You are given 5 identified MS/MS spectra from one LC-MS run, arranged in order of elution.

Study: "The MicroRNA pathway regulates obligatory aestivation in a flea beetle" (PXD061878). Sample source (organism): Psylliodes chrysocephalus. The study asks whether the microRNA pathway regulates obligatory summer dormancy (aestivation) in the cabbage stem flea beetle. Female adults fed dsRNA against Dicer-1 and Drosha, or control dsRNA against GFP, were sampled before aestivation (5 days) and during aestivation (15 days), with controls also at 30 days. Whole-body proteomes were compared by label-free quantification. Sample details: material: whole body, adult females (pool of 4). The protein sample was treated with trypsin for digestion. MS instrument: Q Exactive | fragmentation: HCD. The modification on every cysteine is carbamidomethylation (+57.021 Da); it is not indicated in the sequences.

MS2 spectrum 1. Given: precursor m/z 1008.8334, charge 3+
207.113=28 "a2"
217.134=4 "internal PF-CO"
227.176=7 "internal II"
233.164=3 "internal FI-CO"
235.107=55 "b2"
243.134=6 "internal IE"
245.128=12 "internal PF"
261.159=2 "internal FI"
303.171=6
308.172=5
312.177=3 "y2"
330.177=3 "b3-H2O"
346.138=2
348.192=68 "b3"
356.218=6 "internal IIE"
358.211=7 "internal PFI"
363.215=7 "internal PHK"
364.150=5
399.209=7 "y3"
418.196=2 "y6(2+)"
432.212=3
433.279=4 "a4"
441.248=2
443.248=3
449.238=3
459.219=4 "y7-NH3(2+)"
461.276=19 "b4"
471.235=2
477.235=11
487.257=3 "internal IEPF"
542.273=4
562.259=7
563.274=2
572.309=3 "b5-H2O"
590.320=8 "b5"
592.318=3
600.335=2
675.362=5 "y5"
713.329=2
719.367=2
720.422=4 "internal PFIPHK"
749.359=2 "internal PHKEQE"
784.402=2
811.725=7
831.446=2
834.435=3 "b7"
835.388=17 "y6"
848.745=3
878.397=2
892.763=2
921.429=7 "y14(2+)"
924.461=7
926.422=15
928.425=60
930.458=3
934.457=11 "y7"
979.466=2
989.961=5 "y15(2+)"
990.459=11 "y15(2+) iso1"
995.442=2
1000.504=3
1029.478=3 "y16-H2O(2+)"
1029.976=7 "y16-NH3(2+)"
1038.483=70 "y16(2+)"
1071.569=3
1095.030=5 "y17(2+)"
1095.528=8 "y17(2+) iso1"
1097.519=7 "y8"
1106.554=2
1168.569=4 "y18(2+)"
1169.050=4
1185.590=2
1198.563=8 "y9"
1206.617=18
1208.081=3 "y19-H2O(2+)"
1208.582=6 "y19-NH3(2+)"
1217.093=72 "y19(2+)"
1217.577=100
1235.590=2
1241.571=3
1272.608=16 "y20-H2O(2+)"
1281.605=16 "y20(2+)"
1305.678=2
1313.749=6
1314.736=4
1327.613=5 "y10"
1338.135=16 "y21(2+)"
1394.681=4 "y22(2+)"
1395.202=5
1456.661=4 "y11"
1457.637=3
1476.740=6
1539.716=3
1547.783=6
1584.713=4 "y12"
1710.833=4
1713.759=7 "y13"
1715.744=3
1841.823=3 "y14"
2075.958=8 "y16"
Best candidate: SFIIEPFIPHKEQEETYVCIYSHR with an M+2 precursor [0.99]

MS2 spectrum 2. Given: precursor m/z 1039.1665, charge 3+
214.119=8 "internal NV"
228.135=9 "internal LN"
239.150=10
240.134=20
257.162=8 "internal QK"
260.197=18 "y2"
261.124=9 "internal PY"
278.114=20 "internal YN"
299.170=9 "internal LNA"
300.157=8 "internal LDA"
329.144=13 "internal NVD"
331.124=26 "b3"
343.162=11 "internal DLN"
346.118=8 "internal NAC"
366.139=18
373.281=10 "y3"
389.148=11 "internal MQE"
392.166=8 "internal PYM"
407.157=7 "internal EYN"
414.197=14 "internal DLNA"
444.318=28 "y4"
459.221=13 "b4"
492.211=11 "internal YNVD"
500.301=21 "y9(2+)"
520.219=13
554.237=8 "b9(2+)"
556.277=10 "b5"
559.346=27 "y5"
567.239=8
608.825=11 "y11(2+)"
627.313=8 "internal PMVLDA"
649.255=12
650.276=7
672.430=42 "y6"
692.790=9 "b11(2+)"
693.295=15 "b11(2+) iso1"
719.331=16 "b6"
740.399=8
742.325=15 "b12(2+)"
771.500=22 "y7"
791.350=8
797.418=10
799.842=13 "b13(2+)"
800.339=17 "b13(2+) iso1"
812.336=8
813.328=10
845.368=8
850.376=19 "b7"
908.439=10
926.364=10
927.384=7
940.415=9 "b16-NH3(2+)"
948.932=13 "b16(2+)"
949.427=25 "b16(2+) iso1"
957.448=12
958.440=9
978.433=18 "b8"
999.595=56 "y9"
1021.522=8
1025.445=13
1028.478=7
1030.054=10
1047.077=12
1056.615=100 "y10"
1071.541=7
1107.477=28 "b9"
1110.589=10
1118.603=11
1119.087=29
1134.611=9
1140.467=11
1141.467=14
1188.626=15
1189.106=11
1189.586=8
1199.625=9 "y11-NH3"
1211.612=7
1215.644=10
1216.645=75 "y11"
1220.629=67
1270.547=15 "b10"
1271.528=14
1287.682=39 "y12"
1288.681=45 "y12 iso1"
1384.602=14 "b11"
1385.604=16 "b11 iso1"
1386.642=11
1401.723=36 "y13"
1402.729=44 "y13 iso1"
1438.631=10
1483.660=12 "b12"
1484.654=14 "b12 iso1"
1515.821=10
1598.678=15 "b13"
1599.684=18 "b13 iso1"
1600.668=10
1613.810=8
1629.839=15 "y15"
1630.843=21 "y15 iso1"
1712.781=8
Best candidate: SDQKPYMQEYNVDLNACGPMVLDALIK with an M+3 precursor [0.99]

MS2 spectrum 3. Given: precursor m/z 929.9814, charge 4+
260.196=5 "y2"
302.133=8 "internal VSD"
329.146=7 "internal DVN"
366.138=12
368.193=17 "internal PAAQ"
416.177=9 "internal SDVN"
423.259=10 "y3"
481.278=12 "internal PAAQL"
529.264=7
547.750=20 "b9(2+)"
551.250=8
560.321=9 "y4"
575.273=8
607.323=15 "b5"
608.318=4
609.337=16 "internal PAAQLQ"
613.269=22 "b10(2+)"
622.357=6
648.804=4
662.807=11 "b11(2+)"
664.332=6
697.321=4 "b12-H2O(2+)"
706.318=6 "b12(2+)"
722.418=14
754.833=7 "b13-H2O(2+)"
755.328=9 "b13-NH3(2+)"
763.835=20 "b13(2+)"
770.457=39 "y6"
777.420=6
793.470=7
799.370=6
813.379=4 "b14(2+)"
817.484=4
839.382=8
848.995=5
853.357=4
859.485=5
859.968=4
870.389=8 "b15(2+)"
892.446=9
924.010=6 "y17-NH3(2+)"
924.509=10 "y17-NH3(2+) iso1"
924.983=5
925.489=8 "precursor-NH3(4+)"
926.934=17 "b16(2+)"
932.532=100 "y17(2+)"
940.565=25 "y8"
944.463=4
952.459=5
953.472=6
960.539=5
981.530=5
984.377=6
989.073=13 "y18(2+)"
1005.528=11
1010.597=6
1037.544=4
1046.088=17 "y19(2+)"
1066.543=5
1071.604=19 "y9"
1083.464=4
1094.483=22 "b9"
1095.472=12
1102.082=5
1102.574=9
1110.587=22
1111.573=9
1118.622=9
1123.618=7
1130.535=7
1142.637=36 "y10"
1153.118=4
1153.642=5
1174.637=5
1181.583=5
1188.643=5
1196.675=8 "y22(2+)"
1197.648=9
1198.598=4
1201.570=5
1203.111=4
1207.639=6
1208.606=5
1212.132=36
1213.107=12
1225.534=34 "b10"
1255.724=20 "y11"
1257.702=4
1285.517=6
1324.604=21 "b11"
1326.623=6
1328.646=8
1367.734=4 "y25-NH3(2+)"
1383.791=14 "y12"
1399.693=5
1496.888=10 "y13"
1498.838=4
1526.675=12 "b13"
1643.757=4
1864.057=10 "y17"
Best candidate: LQVEHPCTEMVSDVNLPAAQLQIAMGLPLHYIK with an M+1 precursor [0.99]

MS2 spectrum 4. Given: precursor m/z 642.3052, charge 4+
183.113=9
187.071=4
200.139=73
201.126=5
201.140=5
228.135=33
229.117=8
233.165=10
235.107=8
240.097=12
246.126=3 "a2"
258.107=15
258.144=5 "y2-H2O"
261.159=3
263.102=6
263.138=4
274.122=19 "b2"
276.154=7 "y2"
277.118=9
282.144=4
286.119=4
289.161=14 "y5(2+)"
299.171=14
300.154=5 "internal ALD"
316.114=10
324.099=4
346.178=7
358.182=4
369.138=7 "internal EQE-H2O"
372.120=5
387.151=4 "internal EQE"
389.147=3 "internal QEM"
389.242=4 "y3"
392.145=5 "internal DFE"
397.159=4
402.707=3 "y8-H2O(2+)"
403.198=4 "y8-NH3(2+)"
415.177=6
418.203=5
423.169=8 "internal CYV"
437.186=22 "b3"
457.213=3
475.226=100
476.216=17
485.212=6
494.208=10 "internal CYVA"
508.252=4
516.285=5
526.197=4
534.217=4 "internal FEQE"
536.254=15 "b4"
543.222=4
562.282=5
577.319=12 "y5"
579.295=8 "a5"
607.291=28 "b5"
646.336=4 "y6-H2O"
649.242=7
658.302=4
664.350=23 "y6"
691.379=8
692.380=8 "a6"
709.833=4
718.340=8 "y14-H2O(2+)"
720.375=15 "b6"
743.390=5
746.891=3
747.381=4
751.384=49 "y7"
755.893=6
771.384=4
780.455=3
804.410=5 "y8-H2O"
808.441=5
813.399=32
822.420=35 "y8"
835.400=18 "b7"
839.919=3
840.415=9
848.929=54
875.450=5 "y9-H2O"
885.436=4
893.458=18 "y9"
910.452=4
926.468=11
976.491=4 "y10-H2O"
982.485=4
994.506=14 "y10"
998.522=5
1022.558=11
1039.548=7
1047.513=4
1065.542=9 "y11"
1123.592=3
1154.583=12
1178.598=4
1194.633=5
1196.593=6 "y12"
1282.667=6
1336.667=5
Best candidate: LCYVALDFEQEMATAASSTSLEK with an M+2 precursor [0.99]

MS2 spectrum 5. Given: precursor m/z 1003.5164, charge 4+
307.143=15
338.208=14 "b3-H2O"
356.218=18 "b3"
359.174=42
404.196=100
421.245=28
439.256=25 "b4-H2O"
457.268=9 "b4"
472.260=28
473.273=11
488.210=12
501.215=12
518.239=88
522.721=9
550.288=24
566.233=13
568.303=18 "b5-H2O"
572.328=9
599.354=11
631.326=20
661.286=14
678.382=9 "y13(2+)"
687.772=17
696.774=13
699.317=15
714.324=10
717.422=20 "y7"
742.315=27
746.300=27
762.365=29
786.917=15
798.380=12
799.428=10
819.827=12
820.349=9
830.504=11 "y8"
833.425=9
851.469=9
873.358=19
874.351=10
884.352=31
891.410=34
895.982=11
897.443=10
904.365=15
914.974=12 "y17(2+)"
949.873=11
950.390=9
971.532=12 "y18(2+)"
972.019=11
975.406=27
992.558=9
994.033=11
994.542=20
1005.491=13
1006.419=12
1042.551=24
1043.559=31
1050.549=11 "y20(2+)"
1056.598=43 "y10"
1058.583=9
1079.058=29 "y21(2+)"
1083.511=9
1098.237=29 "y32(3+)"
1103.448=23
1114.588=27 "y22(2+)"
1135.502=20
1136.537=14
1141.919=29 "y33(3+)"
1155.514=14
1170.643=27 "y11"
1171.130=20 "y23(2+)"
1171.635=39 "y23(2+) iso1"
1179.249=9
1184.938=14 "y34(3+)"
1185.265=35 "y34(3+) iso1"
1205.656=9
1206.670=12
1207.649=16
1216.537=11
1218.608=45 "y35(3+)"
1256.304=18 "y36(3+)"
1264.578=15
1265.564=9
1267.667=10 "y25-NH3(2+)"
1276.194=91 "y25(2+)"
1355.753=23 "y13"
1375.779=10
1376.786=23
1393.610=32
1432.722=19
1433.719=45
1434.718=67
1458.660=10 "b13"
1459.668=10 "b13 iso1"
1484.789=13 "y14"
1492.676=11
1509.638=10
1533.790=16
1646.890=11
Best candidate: ELLTEMGFDGDHIPIIAGSALCALEGKNPEIGSEAILK with an M+2 precursor [0.99]